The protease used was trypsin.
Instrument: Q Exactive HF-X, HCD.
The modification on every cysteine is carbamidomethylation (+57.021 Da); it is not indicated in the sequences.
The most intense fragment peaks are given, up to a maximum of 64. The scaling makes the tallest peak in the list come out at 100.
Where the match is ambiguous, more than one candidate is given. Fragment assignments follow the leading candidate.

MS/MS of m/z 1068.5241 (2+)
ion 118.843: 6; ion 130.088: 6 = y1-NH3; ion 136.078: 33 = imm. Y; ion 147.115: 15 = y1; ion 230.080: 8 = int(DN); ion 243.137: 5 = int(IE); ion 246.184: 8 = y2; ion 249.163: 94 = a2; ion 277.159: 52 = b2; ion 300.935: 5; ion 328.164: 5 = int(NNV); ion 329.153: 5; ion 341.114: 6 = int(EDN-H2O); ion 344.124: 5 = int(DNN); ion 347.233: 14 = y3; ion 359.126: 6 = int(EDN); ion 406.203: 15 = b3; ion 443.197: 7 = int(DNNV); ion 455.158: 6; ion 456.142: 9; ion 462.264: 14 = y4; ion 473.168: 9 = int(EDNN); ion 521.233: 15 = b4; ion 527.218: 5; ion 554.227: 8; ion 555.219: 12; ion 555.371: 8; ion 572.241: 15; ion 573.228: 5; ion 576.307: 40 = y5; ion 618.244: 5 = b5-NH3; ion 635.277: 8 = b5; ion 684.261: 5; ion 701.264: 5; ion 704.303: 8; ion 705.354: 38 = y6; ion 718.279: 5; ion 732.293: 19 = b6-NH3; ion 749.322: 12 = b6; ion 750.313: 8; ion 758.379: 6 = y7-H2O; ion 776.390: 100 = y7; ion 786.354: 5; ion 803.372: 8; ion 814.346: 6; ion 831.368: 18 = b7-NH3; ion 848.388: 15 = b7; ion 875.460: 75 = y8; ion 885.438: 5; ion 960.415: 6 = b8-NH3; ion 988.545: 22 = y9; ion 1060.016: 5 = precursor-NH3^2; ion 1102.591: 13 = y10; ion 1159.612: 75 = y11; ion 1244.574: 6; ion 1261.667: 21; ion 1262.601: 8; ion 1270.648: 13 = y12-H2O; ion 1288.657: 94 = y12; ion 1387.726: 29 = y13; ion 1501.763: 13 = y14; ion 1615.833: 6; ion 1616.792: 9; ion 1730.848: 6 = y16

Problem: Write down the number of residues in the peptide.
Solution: Number of residues: 19.

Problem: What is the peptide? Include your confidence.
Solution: YIEDNNVEGNIVAENDTVK - 99%

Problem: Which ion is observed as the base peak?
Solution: You are looking at y7 at m/z 776.390, which corresponds to the last 7 residues (AENDTVK), charge 1+.

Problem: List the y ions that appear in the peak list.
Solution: y1, y2, y3, y4, y5, y6, y7, y8, y9, y10, y11, y12, y13, y14 and y16.

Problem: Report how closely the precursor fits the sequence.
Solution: Calculated m/z 1068.5082 implies an error of +14.9 ppm.

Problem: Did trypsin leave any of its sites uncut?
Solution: No missed cleavages.